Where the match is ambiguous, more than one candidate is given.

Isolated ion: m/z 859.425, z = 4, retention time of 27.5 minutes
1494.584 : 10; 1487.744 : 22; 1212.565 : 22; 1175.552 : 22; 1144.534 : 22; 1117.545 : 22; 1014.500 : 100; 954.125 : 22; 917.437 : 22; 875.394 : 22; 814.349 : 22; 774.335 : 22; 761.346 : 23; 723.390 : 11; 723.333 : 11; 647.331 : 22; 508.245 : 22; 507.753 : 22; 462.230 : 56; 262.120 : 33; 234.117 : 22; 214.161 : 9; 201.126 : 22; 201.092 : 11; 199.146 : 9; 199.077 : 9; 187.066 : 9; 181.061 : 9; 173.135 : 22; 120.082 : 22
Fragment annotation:
- 761.35: y6
- 917.44: y8
- 1014.50: y9
- 507.75: y9²⁺
- 954.13: y27³⁺
- 201.13: b2
- 462.23: b4
- 1144.53: y10-NH3
- 262.12: int. FN
- 120.08: Imm-F
Ranking:
1. VTFNIGPSTLAPHENPQIGNGEFPGVNFHSEK - 60%

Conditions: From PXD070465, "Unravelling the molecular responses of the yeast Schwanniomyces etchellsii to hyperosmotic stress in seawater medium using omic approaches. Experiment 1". Protease used: trypsin. Instrument for these spectra: TripleTOF 6600+.